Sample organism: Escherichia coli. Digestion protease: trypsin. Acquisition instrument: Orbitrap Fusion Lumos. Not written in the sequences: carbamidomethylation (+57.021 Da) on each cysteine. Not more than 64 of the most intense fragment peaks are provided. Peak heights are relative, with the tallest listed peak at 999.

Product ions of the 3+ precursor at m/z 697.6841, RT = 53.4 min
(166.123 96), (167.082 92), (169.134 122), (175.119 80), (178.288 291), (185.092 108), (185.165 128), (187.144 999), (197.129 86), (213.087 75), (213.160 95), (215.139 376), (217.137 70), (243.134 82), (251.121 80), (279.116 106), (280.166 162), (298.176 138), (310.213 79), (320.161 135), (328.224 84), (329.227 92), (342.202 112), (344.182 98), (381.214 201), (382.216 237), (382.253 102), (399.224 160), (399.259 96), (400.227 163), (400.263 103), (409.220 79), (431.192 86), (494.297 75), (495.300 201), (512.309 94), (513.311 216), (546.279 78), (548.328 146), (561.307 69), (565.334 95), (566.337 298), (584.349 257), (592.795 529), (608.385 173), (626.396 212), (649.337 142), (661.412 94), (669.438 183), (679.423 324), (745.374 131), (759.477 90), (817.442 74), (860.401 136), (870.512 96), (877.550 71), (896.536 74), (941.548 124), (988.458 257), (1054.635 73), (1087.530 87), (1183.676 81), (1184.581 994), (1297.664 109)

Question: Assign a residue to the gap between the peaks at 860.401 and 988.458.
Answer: The residue mass of glutamine (Q) is 128.059, which matches the gap of 128.057.

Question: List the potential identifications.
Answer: {"TLETAFMLPVQDAQHSFR": "99%"}

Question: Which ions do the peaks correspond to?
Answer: 175.119 = y1 | 409.220 = y3 | 546.279 = y4 | 745.374 = y6 | 860.401 = y7 | 988.458 = y8 | 1087.530 = y9 | 1184.581 = y10 | 592.795 = y10^2 | 1297.664 = y11 | 649.337 = y11^2 | 215.139 = b2 | 344.182 = b3 | 197.129 = b2-H2O | 187.144 = a2 | 310.213 = int. LPV | 320.161 = int. TAF